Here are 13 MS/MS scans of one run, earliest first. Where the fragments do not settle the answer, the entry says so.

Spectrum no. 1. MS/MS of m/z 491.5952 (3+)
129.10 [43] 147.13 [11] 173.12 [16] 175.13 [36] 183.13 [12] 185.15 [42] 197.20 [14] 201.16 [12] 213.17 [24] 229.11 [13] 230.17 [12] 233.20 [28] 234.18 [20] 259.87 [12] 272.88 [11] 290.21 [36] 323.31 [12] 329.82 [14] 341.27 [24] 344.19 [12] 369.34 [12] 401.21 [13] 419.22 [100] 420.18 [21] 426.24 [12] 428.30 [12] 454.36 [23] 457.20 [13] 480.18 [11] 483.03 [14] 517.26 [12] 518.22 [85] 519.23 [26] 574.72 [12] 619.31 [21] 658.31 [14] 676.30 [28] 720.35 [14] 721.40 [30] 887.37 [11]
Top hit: KLVIN[+0.9840]GGNGTVEDR (50%); alternatively KLVINGGN[+0.9840]GTVEDR (45%)
The doubt is over which residue is modified.
Precursor neutral mass: 1471.764 Da
Peak assignments (top candidate): 175.13 = y1; 259.87 = y4 2+; 290.21 = y2; 323.31 = b3-H2O; 341.27 = b3; 401.21 = y3-H2O; 419.22 = y3; 420.18 = y3 13C; 454.36 = b4; 518.22 = y4; 519.23 = y4 13C; 619.31 = y5; 658.31 = y6-H2O; 676.30 = y6; 887.37 = y9-NH3

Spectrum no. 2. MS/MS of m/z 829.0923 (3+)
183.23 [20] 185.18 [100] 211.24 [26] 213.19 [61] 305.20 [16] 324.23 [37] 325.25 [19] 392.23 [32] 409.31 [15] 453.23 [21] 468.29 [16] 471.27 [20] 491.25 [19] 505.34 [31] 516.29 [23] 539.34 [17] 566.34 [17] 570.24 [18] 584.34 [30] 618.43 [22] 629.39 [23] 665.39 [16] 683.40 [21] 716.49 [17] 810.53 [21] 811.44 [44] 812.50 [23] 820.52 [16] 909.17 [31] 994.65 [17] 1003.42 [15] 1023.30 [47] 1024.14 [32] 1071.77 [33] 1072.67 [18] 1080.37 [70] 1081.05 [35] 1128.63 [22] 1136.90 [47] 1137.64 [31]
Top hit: LVIN[+0.9840]GGNGTVEDRKPSELNGEASK (30%); alternatively LVINGGNGTVEDRKPSELN[+0.9840]GEASK (25%); alternatively LVINGGN[+0.9840]GTVEDRKPSELNGEASK (20%)
The doubt is over which residue is modified.
Precursor neutral mass: 2484.255 Da
Peak assignments (top candidate): 185.18 = a2; 213.19 = b2; 305.20 = y3; 491.25 = y5; 516.29 = y10 2+; 909.17 = y17 2+; 994.65 = y19 2+; 1023.30 = y20 2+; 1080.37 = y21 2+; 1136.90 = y22 2+

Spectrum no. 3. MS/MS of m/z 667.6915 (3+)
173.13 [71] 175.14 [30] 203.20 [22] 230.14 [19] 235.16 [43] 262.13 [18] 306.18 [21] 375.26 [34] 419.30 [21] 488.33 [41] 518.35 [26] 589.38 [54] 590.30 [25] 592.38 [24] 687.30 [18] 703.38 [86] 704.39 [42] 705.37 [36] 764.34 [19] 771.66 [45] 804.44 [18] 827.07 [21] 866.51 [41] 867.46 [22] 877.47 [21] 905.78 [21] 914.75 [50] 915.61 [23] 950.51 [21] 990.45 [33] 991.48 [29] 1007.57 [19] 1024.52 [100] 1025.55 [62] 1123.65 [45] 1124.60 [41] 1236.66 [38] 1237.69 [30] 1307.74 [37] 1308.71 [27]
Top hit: TAGTQPHALVGTYNTLLSR via the M+1 peak (98%)
Modifications: none; Calculated mass: 1999.0487 Da; Share of listed intensity explained: 71%; Precursor neutral mass: 2000.053 Da (M+1 peak)
Peak assignments: 173.13 = b2; 175.14 = y1; 230.14 = b3; 262.13 = y2; 375.26 = y3; 488.33 = y4; 589.38 = y5; 590.30 = y5 13C; 703.38 = y6; 704.39 = y6 13C; 764.34 = b8; 771.66 = y14 2+; 804.44 = b16-H2O 2+; 866.51 = y7; 867.46 = y7 13C; 877.47 = b9; 914.75 = y17 2+; 1007.57 = y9-NH3; 1024.52 = y9; 1025.55 = y9 13C; 1123.65 = y10; 1236.66 = y11; 1237.69 = y11 13C; 1307.74 = y12; 1308.71 = y12 13C

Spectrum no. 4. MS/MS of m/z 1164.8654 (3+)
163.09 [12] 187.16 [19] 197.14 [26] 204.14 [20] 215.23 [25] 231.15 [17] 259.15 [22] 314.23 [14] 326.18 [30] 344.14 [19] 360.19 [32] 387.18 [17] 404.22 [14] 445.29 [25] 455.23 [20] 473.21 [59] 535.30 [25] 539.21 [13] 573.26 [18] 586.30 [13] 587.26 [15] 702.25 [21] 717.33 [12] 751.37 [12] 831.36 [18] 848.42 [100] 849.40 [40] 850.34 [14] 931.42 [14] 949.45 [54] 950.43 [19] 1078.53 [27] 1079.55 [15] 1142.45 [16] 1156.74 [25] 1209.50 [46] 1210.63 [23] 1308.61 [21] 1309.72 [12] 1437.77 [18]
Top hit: LTEELQTVENGYHDNPTLEVMETPSEMQEK via the M+1 peak (40%); alternatively LTEELQTVEN[+0.9840]GYHDNPTLEVMETPSEMQEK (30%); alternatively LTEELQTVENGYHDN[+0.9840]PTLEVMETPSEMQEK (5%)
Precursor neutral mass: 3491.574 Da (M+1 peak)
Peak assignments (top candidate): 187.16 = a2; 197.14 = b2-H2O; 215.23 = b2; 259.15 = y2-NH3; 326.18 = b3-H2O; 344.14 = b3; 387.18 = y3-NH3; 404.22 = y3; 445.29 = a4; 455.23 = b4-H2O; 473.21 = b4; 535.30 = y4; 586.30 = b5; 751.37 = y6; 831.36 = y7-NH3; 848.42 = y7; 849.40 = y7 13C; 931.42 = y8-H2O; 949.45 = y8; 950.43 = y8 13C; 1078.53 = y9; 1079.55 = y9 13C; 1142.45 = b20 2+; 1209.50 = y10; 1210.63 = y10 13C; 1308.61 = y11; 1309.72 = y11 13C; 1437.77 = y12

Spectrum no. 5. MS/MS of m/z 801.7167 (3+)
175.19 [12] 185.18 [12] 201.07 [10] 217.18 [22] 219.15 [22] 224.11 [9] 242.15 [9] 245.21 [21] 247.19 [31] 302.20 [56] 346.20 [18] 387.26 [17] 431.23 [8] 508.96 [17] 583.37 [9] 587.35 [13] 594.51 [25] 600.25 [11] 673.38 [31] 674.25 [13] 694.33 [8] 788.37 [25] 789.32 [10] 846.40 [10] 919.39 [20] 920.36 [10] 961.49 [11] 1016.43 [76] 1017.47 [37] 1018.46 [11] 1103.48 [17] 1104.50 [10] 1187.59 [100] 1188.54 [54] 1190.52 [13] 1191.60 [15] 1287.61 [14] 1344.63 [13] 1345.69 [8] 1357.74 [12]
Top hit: FVVIQNEDLGPSSPMDSTFYR via the M+1 peak (98%)
Modifications: none; Calculated mass: 2401.1260 Da; Share of listed intensity explained: 50%; Precursor neutral mass: 2402.128 Da (M+1 peak)
Peak assignments: 175.19 = y1; 219.15 = a2; 247.19 = b2; 346.20 = b3; 508.96 = y8 2+; 587.35 = b5; 673.38 = y5; 674.25 = y5 13C; 694.33 = b13 2+; 788.37 = y6; 789.32 = y6 13C; 919.39 = y7; 920.36 = y7 13C; 1016.43 = y8; 1017.47 = y8 13C; 1103.48 = y9; 1104.50 = y9 13C; 1190.52 = y10; 1287.61 = y11; 1344.63 = y12; 1345.69 = y12 13C

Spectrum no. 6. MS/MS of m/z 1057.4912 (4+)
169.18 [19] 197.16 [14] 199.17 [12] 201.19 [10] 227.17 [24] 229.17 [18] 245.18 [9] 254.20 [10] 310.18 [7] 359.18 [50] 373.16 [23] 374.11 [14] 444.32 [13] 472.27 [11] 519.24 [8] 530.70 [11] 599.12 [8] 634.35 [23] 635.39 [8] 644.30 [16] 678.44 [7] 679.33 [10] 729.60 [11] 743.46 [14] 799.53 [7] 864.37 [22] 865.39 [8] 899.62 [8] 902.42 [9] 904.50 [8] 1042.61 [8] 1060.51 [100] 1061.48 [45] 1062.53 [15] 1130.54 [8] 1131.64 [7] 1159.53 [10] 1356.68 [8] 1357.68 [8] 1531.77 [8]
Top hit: VEYTPYEEGVHSVDVTYDGSPVPSSPFQVPVTEGCDPSR via the M+1 peak (90%)
Modifications: none; Calculated mass: 4224.9110 Da; Share of listed intensity explained: 55%; Precursor neutral mass: 4225.936 Da (M+1 peak)
Peak assignments: 201.19 = a2; 229.17 = b2; 245.18 = y2-NH3; 359.18 = y3; 530.70 = y10 2+; 634.35 = y6; 635.39 = y6 13C; 644.30 = y12 2+; 864.37 = y8; 865.39 = y8 13C; 902.42 = y17 2+; 1060.51 = y10; 1061.48 = y10 13C; 1159.53 = y11; 1531.77 = y14

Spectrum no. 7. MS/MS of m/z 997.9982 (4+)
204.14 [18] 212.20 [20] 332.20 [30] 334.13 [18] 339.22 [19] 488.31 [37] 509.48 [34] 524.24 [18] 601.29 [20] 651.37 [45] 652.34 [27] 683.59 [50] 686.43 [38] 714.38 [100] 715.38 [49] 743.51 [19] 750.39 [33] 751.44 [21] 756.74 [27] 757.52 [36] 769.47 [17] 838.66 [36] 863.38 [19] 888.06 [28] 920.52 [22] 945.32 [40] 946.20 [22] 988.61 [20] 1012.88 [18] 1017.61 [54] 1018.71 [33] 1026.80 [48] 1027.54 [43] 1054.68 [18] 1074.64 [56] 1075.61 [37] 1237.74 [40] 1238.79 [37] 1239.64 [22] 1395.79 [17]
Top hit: YRGSHIPESPLQFYVNYPNSGSVSAYGPGLVYGVANK via the M+1 peak (70%); alternatively YRGSHIPESPLQFYVN[+0.9840]YPNSGSVSAYGPGLVYGVANK (10%)
Precursor neutral mass: 3987.964 Da (M+1 peak)
Peak assignments (top candidate): 332.20 = y3; 488.31 = y5; 509.48 = y10 2+; 601.29 = b5; 651.37 = y6; 683.59 = b12 2+; 686.43 = a6; 714.38 = b6; 715.38 = b6 13C; 750.39 = y7; 756.74 = b13 2+; 838.66 = b14 2+; 863.38 = y18 2+ or y8; 888.06 = b15 2+; 920.52 = y9; 945.32 = b16 2+; 1017.61 = y10; 1018.71 = y10 13C; 1026.80 = b17 2+; 1027.54 = b9; 1074.64 = y11; 1075.61 = y11 13C; 1237.74 = y12; 1395.79 = y14

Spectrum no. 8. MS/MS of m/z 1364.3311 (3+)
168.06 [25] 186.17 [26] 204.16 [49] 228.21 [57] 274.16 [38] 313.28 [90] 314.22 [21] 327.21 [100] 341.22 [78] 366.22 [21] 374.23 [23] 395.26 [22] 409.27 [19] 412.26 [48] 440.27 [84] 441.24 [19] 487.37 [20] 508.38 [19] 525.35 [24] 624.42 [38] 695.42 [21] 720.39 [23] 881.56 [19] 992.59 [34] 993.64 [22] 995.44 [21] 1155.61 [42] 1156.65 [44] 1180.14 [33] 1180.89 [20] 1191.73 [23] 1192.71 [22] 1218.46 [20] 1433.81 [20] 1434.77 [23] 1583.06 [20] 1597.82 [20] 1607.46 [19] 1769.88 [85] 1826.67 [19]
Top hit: LGGIVLPNDGQCHLENNVYTMSHYYDYPSIAHLVQK via the M+2 peak (85%)
Modifications: none; Calculated mass: 4087.9561 Da; Share of listed intensity explained: 40%; Precursor neutral mass: 4089.971 Da (M+2 peak)
Peak assignments: 228.21 = b3; 341.22 = b4; 374.23 = y3; 412.26 = a5; 440.27 = b5; 441.24 = b5 13C; 487.37 = y4; 525.35 = a6; 624.42 = y5; 695.42 = y6; 992.59 = y9; 993.64 = y9 13C; 1155.61 = y10; 1433.81 = y12; 1597.82 = b28 2+

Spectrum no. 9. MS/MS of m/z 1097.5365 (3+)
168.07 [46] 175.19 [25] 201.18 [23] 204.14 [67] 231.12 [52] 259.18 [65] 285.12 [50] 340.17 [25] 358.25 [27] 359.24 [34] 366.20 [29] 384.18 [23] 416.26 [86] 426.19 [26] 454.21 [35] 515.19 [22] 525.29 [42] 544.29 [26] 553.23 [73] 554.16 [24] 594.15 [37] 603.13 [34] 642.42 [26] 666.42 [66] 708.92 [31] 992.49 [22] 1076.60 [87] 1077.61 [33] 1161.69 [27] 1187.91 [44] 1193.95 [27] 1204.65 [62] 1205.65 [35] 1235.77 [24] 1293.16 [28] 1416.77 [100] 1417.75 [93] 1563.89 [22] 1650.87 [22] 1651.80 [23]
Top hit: EEVGGAVYVFM[+15.9949]NQAGASFPDQPSLLLHGPSR via the M+1 peak (80%); alternatively EEVGGAVYVFM[+15.9949]N[+0.9840]QAGASFPDQPSLLLHGPSR (5%)
Either deamidation, or the instrument picked a heavier isotope.
Precursor neutral mass: 3289.588 Da (M+1 peak)
Peak assignments (top candidate): 175.19 = y1; 231.12 = a2; 259.18 = b2; 340.17 = b3-H2O; 358.25 = b3; 359.24 = y3; 416.26 = y4; 454.21 = b5-H2O; 515.19 = a6; 525.29 = b6-H2O; 553.23 = y5; 554.16 = y5 13C; 603.13 = y11 2+; 642.42 = b7; 666.42 = y6; 708.92 = y13 2+; 1076.60 = y10; 1077.61 = y10 13C; 1193.95 = y22 2+; 1204.65 = y11; 1205.65 = y11 13C; 1416.77 = y13; 1417.75 = y13 13C; 1563.89 = y14; 1650.87 = y15; 1651.80 = y15 13C

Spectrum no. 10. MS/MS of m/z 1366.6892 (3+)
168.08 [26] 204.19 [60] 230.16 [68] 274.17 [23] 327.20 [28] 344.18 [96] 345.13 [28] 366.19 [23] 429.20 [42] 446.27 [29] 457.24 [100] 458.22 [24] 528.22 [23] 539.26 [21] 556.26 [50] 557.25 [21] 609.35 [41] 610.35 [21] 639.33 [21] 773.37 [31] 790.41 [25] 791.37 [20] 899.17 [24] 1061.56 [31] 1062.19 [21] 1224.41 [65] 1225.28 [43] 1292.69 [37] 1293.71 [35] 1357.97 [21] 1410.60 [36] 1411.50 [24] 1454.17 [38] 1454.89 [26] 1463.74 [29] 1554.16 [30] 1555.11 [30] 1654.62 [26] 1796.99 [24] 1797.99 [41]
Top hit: DNNIVYASISLSSPTSPGTAPN[+0.9840]LPVHGNPQEETVYSIVK via the M+1 peak (75%); alternatively DNNIVYASISLSSPTSPGTAPNLPVHGN[+0.9840]PQEETVYSIVK via the M+1 peak (10%)
Precursor neutral mass: 4097.046 Da (M+1 peak)
Peak assignments (top candidate): 230.16 = b2; 327.20 = b3-NH3; 344.18 = b3; 429.20 = a4 or y4-NH3; 446.27 = y4; 457.24 = b4; 458.22 = b4 13C; 528.22 = a5; 539.26 = b5-NH3 or b10 2+; 556.26 = b5; 557.25 = b5 13C; 609.35 = y5; 610.35 = y5 13C; 639.33 = b12 2+; 773.37 = b7-NH3; 790.41 = b7; 899.17 = y16 2+; 1061.56 = y19 2+; 1224.41 = y23 2+; 1292.69 = y11; 1293.71 = y11 13C; 1410.60 = y27 2+; 1454.17 = y28 2+; 1463.74 = y13; 1554.16 = y30 2+; 1654.62 = y32 2+; 1796.99 = y16

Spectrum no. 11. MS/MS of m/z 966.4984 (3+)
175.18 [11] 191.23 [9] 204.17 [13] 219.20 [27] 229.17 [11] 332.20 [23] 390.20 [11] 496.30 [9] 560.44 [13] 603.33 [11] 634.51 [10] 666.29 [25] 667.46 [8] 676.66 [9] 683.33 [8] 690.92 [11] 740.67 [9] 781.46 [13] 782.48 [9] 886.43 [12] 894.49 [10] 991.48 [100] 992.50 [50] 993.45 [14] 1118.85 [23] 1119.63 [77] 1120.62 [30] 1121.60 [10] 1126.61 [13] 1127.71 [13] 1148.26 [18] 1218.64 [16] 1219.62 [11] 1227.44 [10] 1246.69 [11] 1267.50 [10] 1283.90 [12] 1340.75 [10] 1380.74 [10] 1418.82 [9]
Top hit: FAILTDPNSNDGLVTVVKPIDFETNR with a sodium ion in place of a proton (+21.982 Da); the site is not settled (90%)
Precursor neutral mass: 2896.473 Da
Peak assignments: 175.18 = y1; 219.20 = b2; 332.20 = b3; 390.20 = y3; 496.30 = y8 2+; 560.44 = y9 2+; 634.51 = b12 2+; 666.29 = y5; 667.46 = y5 13C; 683.33 = b6; 690.92 = b13 2+; 740.67 = b14 2+; 781.46 = y6; 782.48 = y6 13C; 894.49 = b8 or y7; 991.48 = y8; 992.50 = y8 13C; 1119.63 = y9; 1120.62 = y9 13C; 1218.64 = y10; 1219.62 = y10 13C; 1227.44 = y22 2+; 1267.50 = b12; 1283.90 = y23 2+; 1380.74 = b13; 1418.82 = y12

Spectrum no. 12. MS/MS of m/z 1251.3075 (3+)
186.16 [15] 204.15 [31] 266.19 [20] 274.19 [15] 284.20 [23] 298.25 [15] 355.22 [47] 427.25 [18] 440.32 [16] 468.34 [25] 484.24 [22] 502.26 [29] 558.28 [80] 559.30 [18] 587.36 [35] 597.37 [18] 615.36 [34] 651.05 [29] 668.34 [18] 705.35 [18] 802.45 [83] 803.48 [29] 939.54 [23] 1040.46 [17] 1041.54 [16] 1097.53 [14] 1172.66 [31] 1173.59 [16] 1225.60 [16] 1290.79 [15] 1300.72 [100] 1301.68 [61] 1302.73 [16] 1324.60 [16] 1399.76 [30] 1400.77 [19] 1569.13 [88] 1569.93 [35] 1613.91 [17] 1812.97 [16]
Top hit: LPSVAFPPTMMPQQEGQVAQTIVPTYHPFPASVGK via the M+1 peak (75%)
Precursor neutral mass: 3750.901 Da (M+1 peak)
Peak assignments: 186.16 = y2-H2O; 204.15 = y2; 298.25 = b3; 440.32 = a5; 468.34 = b5; 558.28 = y6; 559.30 = y6 13C; 597.37 = b6-H2O; 615.36 = b6; 651.05 = y12 2+; 705.35 = y7; 802.45 = y8; 803.48 = y8 13C; 939.54 = y9; 1172.66 = b11; 1173.59 = b11 13C; 1300.72 = y12; 1301.68 = y12 13C; 1399.76 = y13; 1400.77 = y13 13C; 1569.13 = y29 2+; 1613.91 = y15; 1812.97 = y17

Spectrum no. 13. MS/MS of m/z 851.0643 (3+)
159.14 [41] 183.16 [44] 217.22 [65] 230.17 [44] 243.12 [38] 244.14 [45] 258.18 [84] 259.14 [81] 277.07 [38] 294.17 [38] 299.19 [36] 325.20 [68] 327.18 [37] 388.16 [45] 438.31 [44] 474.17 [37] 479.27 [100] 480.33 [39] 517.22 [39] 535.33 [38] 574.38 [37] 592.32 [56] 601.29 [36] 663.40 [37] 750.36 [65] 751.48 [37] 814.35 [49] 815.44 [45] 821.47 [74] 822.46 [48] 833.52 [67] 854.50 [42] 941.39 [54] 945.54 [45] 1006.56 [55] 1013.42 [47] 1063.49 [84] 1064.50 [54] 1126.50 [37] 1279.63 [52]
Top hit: EM[+15.9949]EEPISIYYSEGGQASAIGQFK via the M+1 peak (99%)
Modifications: oxidation on M2; Calculated mass: 2549.1632 Da; Share of listed intensity explained: 47%; Precursor neutral mass: 2550.171 Da (M+1 peak)
Peak assignments: 277.07 = b2; 294.17 = y2; 388.16 = b3-H2O; 479.27 = y4; 480.33 = y4 13C; 574.38 = y5-H2O; 592.32 = y5; 663.40 = y6; 750.36 = y7; 751.48 = y7 13C; 814.35 = b7-H2O; 821.47 = y8; 822.46 = y8 13C; 945.54 = b8; 1006.56 = y10; 1063.49 = y11; 1064.50 = y11 13C; 1279.63 = y13

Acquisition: The material is from Mus musculus. Recorded for this sample: material: pancreatic cancer cells; genotype: wild type (parental); extract: cell surface biotinylation enrichment. Digest: trypsin. Acquired on Orbitrap Fusion Lumos with HCD. Fragments were measured at unit resolution, so match them within 0.5 m/z.